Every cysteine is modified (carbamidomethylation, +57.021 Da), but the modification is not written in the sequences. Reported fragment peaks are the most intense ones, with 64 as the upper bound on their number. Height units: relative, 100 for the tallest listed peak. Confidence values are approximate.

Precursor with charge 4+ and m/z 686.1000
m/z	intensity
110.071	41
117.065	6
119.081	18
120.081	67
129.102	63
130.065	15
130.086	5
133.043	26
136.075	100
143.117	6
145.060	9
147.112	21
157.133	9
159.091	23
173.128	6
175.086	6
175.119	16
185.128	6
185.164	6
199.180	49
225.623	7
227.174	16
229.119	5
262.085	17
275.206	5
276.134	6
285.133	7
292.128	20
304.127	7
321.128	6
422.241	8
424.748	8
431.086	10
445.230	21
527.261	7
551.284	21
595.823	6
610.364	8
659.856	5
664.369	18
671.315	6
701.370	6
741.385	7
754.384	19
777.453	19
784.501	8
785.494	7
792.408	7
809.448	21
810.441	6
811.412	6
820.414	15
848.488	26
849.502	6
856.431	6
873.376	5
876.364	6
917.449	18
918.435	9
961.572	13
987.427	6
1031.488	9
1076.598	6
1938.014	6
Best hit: IIFHENYNAGTYQNDIALIEM[+15.9949]KK (confidence 90%)
Mods: oxidation on M21 | Molecular formula: C123H189N31O38S | Calculated mass: 2740.3531 Da | Precursor mass error: +6.5 ppm | Cleavages seen: 17 of 22 | Protein match: Complement factor I (CFI, P05156) | Residues: 415-437 | Neutral mass: 2740.371 Da | Order not shown by the fragments: F3-N6, G10-T11
Peak annotations:
H immonium	110.071
F immonium	120.081
y1-H2O	129.102
y1-NH3	130.086
Y immonium	136.075
y1	147.112
internal IA-CO	157.133
internal IA	185.128
a2	199.180
b2	227.174
internal DI	229.119
y2	275.206
internal M[+15.9949]K	276.134
internal FH	285.133
internal YQ	292.128
y3	422.241
y7²⁺	424.748
internal IFHE	527.261
y4	551.284
y10²⁺	595.823
y11²⁺	659.856
y5	664.369
y12²⁺	741.385
b6	754.384
y6	777.453
y14-H2O²⁺	811.412
y14²⁺	820.414
y7	848.488
b7	917.449
y8	961.572
b8	1031.488
y9	1076.598

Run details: Organism of origin: Homo sapiens. Conditions of this sample: material: urine; clinical group: healthy; extract: protein fraction (ultrafiltration retentate, digested); fraction: fraction 7-9; method: LC-MS/MS, Q Exactive. Peptide fragmentation: HCD.